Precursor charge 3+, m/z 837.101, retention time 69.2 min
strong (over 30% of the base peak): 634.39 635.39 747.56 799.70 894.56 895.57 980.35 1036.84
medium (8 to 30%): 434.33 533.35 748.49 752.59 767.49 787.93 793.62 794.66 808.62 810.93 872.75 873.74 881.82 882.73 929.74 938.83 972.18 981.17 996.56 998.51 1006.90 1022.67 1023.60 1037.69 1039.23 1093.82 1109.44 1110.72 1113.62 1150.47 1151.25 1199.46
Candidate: IPNLLTDKVDMSC(cam)QFITVTASR
How sure: almost certain
Mods: carbamidomethylation on C13 | Calculated mass: 2508.2716 Da | Cleavages seen: 10 of 21 | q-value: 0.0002 | Neutral mass: 2508.281 Da | Order not fixed by the main ion series: I1-P2, N3-L4, T6-D7, K8-C13, T19-R22
Ion assignments: y(4)+ 434.33, y(5)+ 533.35, y(6)+ 634.39, y(7)+ 747.56, y(7)+ iso1 748.49, b(7)+ 767.49, y(21)+++ or b(14)-H2O++ 799.70, b(14)++ 808.62, y(8)+ 894.56, y(16)++ or b(16)-H2O++ 929.74, b(16)++ 938.83, y(17)++ 980.35, y(9)+ 1022.67, y(9)+ iso1 1023.60, y(18)++ 1036.84, y(20)++ 1150.47

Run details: Enzymatic digestion was performed using trypsin. Fragment m/z values are accurate only to about 0.5.